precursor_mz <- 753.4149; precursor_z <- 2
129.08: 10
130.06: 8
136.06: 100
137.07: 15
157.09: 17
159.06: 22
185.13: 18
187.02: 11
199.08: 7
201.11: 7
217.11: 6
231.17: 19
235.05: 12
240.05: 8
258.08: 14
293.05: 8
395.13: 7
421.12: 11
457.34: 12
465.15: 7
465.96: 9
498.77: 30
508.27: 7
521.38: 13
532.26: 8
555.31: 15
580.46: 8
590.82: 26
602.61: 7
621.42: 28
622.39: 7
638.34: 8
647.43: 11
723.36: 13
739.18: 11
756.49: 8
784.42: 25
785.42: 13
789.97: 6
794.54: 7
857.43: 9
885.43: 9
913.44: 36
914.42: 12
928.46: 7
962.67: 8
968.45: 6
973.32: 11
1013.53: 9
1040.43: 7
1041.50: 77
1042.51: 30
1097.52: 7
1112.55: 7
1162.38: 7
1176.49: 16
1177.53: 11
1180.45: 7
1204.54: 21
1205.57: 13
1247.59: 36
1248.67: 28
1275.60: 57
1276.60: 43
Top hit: IR[+10.0083]DLLYEQYAIV 0.99
Calculated monoisotopic mass: 1504.8165 Da; Precursor mass error: -0.8 ppm; Intensity explained: 56%; Cleavages seen: 8 of 11; Precursor neutral mass: 1504.815 Da; Stretches of unproven order: I1-D3, I11-V12
Identified fragments: 136.06 is imm(Y) | 231.17 is y2 | 395.13 is b3 | 457.34 is b7^2 | 465.15 is y4 | 508.27 is b4 | 521.38 is b8^2 | 621.42 is b5 | 622.39 is b5+i | 638.34 is b10^2 | 756.49 is a6 | 784.42 is b6 | 785.42 is b6+i | 885.43 is y7 | 913.44 is b7 | 914.42 is b7+i | 1013.53 is a8 | 1041.50 is b8 | 1042.51 is b8+i | 1204.54 is b9 | 1205.57 is b9+i | 1247.59 is a10 | 1275.60 is b10 | 1276.60 is b10+i

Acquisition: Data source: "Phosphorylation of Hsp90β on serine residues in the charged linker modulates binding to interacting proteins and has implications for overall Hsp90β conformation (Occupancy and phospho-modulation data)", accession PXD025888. The material is from Homo sapiens. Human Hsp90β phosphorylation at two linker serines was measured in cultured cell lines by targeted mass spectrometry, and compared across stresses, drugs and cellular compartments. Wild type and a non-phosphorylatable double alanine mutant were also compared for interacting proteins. The instrument was Orbitrap Fusion. Expect fragment mass errors of up to 0.5 m/z.